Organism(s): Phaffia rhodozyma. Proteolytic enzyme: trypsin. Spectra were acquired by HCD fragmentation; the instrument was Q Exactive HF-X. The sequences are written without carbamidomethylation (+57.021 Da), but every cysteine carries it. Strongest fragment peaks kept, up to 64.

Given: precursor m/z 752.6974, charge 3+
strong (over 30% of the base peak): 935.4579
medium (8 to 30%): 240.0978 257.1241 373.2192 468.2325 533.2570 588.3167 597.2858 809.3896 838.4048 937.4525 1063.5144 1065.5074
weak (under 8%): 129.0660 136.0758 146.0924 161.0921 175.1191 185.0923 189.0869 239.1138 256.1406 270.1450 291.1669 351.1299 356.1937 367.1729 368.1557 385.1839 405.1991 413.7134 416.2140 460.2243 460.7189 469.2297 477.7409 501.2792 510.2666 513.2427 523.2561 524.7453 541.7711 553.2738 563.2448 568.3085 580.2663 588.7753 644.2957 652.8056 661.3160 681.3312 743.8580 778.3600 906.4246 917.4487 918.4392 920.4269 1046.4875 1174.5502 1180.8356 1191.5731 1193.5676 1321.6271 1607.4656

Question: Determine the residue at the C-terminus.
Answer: Arginine, written R.

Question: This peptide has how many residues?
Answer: A total of 19 residues.

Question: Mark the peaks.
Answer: imm(Y) = 136.08, a2 = 161.09, y1 = 175.12, int PS = 185.09, b2 = 189.09, int QQ = 257.12, b3-H2O = 270.15, y3-NH3 = 356.19, y3 = 373.22, int QQQ = 385.18, b7²⁺ = 405.20, b4 = 416.21, b8-H2O²⁺ = 460.22, b8-NH3²⁺ = 460.72, y8²⁺ = 468.23, b8²⁺ = 469.23, y4 = 501.28, int QQQQ = 513.24, y9-H2O²⁺ = 523.26, b9-NH3²⁺ = 524.75, b9²⁺ = 533.26, b5 = 553.27, int PSYSQ = 563.24, b10-NH3²⁺ = 588.78, b10²⁺ = 597.29, b11-NH3²⁺ = 652.81, b11²⁺ = 661.32, b6 = 681.33, b7 = 809.39, y7 = 838.40, y8-H2O = 917.45, y8-NH3 = 918.44, b8-NH3 = 920.43, y8 = 935.46, b8 = 937.45, y9-NH3 = 1046.49, y9 = 1063.51, b9 = 1065.51, y10-NH3 = 1174.55, y10 = 1191.57, b10 = 1193.57, b11 = 1321.63

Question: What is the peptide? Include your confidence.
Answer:
  TSVQHQQQQQQPSYSQPTR (prob. 99%)

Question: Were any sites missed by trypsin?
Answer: No site was missed.

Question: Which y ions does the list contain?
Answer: y1, y3, y4, y7, y8, y9 and y10.

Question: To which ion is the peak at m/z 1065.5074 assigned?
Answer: mz=1065.5074; ion=b9; description=the first 9 residues (TSVQHQQQQ), charge 1+